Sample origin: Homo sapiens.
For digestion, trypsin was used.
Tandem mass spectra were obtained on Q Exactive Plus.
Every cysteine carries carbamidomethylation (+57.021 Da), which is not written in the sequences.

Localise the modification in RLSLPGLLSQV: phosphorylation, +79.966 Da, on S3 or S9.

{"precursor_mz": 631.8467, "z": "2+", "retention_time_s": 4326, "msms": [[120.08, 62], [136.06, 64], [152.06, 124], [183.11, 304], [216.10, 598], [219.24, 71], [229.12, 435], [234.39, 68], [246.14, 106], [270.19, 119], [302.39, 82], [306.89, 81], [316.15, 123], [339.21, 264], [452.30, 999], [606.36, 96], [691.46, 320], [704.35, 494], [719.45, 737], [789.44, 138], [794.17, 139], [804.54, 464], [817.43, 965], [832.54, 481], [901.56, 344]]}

Ion evidence (b6 at 704.35 and b7 at 817.43) fits S3, not S9. The peptide is RLS(+79.97)LPGLLSQV; the site is S3.

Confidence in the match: 99%
Peak annotations: 246.14 = y2; 270.19 = b2; 704.35 = b6; 817.43 = b7; 229.12 = y2-17; 316.15 = y3-17; 339.21 = b3-98; 452.30 = b4-98; 606.36 = b6-98; 719.45 = b7-98; 832.54 = b8-98; 789.44 = a7; 216.10 = int SQ